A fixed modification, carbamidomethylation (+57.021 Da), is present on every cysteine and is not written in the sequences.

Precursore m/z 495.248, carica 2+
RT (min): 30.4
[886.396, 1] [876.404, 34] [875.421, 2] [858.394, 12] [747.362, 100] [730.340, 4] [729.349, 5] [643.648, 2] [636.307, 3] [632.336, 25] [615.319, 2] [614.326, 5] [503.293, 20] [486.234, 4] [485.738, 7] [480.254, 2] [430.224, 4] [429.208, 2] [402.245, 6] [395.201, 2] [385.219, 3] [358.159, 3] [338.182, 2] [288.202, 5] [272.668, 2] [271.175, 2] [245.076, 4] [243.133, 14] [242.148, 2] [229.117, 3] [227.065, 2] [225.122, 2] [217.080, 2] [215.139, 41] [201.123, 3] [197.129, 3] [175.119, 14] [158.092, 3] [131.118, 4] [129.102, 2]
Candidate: LQ[+0.9840]DETNLR
Est. probability: 0.99
Modified residues: deamidation on Q2
Intensity explained: 85%
Organism: Homo sapiens
Measured neutral mass: 988.481 Da
Identified fragments: 175.119 = y1, 288.202 = y2, 402.245 = y3, 503.293 = y4, 632.336 = y5, 747.362 = y6, 876.404 = y7, 243.133 = b2, 358.159 = b3, 158.092 = y1-17, 271.175 = y2-17, 385.219 = y3-17, 614.326 = y5-18, 729.349 = y6-18, 730.340 = y6-17, 858.394 = y7-18, 225.122 = b2-18, 215.139 = a2, 217.080 = int. Q[+0.9840]D-28, 245.076 = int. Q[+0.9840]D

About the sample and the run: Organism of origin: Homo sapiens. Proteins were digested with trypsin. Which fragmentation method? HCD.